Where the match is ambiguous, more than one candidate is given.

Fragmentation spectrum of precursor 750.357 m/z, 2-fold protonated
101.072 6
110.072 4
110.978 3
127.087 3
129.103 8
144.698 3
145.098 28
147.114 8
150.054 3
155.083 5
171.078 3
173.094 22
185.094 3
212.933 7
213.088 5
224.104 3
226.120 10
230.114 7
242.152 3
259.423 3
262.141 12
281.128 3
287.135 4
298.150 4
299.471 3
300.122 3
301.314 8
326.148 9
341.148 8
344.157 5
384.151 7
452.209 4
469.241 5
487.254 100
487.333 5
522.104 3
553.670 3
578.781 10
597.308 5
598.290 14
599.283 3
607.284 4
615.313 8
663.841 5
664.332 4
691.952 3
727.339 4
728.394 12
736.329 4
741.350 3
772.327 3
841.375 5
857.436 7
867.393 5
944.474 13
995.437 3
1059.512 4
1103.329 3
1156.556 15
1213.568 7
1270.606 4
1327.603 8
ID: TAGGGPDSELQPQDK, 99%
Mods: none
Formula: C61H98N18O26
Matched intensity: 78%
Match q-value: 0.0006
Protein match: Bone morphogenetic protein 3 (BMP3, P12645)
Residues: 41-55
Species: Homo sapiens
Precursor neutral mass: 1498.699 Da
Identified fragments: imm(Q) 101.072; y1-H2O 129.103; a2 145.098; y1 147.114; b2-H2O 155.083; b2 173.094; internal-PD-CO 185.094; internal-PD 213.088; internal-QP 226.120; b3 230.114; internal-LQ 242.152; y2 262.141; b4 287.135; internal-PDS 300.122; b5-H2O 326.148; internal-PQD 341.148; b5 344.157; y4-H2O 469.241; y4 487.254; y10²⁺ 578.781; y5-H2O 597.308; y5-NH3 598.290; y11²⁺ 607.284; y5 615.313; y6 728.394; precursor-H2O²⁺ 741.350; y7 857.436; b10-H2O 867.393; y8 944.474; b11-H2O 995.437; y9 1059.512; y10 1156.556; y11 1213.568; y12 1270.606; y13 1327.603

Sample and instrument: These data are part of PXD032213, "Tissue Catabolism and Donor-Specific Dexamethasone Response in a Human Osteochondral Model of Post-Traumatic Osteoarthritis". In terms of species, the sample is from Homo sapiens. Sample conditions: material: explant culture medium; clinical group: normal (Collins grade 0-1); treatment: no treatment; time: pooled medium days 3-21; medium: low-glucose phenol red-free DMEM. Peptides were produced with trypsin as the protease. Spectra from Q Exactive HF-X, fragmentation method HCD.